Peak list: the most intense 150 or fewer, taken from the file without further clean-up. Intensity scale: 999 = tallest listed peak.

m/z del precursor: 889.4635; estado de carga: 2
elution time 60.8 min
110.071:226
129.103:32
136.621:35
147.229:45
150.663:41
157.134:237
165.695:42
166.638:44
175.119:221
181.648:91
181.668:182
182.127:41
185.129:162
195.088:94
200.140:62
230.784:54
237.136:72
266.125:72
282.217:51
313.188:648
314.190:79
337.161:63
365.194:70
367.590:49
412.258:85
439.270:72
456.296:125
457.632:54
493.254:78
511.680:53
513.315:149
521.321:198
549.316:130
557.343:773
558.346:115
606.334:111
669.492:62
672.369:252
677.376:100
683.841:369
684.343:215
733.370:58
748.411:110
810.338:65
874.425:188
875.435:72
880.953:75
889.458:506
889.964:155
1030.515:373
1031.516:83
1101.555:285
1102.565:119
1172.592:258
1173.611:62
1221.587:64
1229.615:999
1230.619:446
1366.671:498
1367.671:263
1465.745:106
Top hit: AIQVHGAAGVSDDTPLAR
How sure: 0.99
Modifications: none
Elemental formula: C75H124N24O26
Theoretical neutral mass: 1776.9119 Da
Error: +0.3 ppm
Organism: Mycobacterium tuberculosis
Observed mass: 1776.912 Da
What each peak is:
y1 175.119
y4 456.296
y5 557.343
y6 672.369
y8 874.425
y10 1030.515
y11 1101.555
y12 1172.592
y13 1229.615
y14 1366.671
y14²⁺ 683.841
y15 1465.745
y15²⁺ 733.370
b2 185.129
b3 313.188
b4 412.258
b5 549.316
b6 606.334
b7 677.376
b8 748.411
b13 1221.587
y4-NH3 439.270
a2 157.134
a5 521.321
parent-NH3²⁺ 880.953
internal-HG 195.088
internal-VH 237.136
internal-HGA 266.125
internal-HGAA 337.161
internal-QVH 365.194
H immonium 110.071
b3+i 314.190
y5+i 558.346
y14²⁺+i 684.343
y8+i 875.435
y10+i 1031.516
y11+i 1102.565
y13+i 1230.619
y14+i 1367.671

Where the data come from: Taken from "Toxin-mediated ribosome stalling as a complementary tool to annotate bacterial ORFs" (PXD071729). The sample derives from Mycobacterium tuberculosis H37Rv. The protease here was trypsin. Tandem mass spectra were obtained on Orbitrap Eclipse.